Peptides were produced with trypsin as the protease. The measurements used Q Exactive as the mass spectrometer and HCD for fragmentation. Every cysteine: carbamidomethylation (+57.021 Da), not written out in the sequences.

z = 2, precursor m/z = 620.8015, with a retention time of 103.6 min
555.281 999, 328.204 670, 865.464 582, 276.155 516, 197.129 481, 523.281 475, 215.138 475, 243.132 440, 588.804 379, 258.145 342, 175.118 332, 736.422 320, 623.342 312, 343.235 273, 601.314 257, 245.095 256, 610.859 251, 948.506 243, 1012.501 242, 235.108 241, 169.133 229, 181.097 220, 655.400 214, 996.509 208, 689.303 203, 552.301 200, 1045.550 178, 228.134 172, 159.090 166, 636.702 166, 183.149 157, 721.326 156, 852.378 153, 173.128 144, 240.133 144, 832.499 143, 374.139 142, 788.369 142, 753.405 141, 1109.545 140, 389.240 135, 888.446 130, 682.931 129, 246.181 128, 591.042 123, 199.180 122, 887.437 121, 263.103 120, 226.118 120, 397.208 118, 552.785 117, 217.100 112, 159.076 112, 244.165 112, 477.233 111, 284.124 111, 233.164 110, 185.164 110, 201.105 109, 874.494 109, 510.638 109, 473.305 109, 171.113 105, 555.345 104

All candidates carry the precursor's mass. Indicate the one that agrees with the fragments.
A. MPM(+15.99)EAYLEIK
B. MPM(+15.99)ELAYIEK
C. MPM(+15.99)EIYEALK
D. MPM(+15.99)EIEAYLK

The answer is MPM(+15.99)ELAYIEK, option B. b and y ions matched: 7 for A, 10 for B, 6 for C and 6 for D.

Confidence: good, 85%
Other candidates: M(+15.99)PMELAYIEK [speculative, 15%]
Fragment annotation for the first candidate:
y2 276.155
y3 389.240
y4 552.301
y5 623.342
y6 736.422
y7 865.464
y8 1012.501
y9 1109.545
y9²⁺ 555.281
b6 689.303
y2-H2O 258.145
y8-CH4SO 948.506
y9-CH4SO 1045.550
y9-CH4SO²⁺ 523.281
b7-CH4SO 788.369
a2 201.105
parent-CH4SO²⁺ 588.804
internal-PM(+15.99)E 374.139
internal-ELAY 477.233
internal-PM(+15.99)ELAY 721.326